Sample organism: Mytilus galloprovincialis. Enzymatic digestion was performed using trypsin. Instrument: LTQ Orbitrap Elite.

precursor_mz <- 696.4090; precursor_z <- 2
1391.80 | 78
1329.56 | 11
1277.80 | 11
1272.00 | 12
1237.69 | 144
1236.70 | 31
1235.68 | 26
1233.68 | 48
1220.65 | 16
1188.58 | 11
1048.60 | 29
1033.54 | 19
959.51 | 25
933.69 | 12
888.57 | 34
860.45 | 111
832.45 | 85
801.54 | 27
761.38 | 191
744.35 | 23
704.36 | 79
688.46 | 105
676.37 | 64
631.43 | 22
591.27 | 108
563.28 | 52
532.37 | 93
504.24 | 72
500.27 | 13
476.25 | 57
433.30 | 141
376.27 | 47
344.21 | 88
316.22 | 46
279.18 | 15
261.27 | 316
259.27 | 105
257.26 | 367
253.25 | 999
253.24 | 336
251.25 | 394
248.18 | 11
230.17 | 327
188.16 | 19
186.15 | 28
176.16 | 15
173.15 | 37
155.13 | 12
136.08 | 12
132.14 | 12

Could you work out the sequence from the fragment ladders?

Neutral precursor mass: 1390.803 Da, from m/z 696.4090 at charge 2+.

Start at 19.018 (water plus a proton) and follow the y series from the C-terminus:
y1 376.27: +357.25 = K(+229.16)
y2 433.30: +57.03 = G
y3 532.37: +99.07 = V
y4 631.43: +99.06 = V
y5 688.46: +57.03 = G
y6 801.54: +113.08 = L/I
y7 888.57: +87.03 = S
y8 1048.60: +160.03 = C(+57.02)
The whole peptide (MH+) lies 343.21 above the last y ion, matching N with the terminal +229.16

Take a proton (1.007) as the start and read the b series from the N-terminus:
b1 344.21: +343.20 = N with the terminal +229.16
b2 504.24: +160.03 = C(+57.02)
b3 591.27: +87.03 = S
b4 704.36: +113.09 = L/I
b5 761.38: +57.02 = G
b6 860.45: +99.07 = V
b7 959.51: +99.06 = V
What remains between the final b ion and the whole peptide (MH+, less water)? 414.29 = a gap (could be G + K(+229.16), in either order)

Assigned peptide (+229.16)-NC(+57.02)SLGVVGK(+229.16), theoretical mass 1390.801 Da. Telling L from I takes more than these masses.

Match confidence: 0.99
Ions assigned:
mz,ion
376.27,y1
433.30,y2
532.37,y3
631.43,y4
316.22,y4^2+
688.46,y5
801.54,y6
888.57,y7
1048.60,y8
344.21,b1
504.24,b2
591.27,b3
704.36,b4
761.38,b5
860.45,b6
959.51,b7
744.35,b5-17
476.25,a2
563.28,a3
676.37,a4
832.45,a6
1391.80,precursor
230.17,tag ion